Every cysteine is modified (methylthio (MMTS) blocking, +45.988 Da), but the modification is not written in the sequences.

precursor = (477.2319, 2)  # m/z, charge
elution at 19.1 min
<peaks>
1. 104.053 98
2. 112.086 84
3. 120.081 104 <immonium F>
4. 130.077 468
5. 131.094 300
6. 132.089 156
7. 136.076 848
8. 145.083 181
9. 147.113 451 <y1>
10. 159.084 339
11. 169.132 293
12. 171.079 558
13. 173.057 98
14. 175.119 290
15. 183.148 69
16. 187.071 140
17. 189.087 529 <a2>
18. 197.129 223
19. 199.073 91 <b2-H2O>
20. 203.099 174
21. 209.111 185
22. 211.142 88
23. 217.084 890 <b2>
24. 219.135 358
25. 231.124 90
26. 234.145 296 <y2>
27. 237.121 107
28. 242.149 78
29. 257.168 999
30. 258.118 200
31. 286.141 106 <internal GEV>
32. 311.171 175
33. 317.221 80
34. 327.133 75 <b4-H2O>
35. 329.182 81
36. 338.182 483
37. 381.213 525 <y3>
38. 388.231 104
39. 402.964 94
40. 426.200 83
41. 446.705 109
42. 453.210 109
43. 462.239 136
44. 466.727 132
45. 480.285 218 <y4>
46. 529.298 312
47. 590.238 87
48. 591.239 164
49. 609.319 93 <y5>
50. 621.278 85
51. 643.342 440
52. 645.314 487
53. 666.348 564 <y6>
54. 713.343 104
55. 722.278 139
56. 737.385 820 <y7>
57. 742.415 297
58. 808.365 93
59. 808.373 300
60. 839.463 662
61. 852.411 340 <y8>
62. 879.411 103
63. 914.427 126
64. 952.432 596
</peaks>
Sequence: TDAGEVFSK
Posterior probability: 99%
Runners-up: none in contention
Modifications: none | Chemical formula: C41H64N10O16 | Precursor mass error: -1.0 ppm | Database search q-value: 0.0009 | From protein: Fructose-bisphosphate aldolase (Q76BD9) | Location: 55-63 | Residues the ladder does not order: none

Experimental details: Organism: Acipenser baerii. Peptides were produced with trypsin as the protease. The instrument in this experiment was Orbitrap Exploris 480.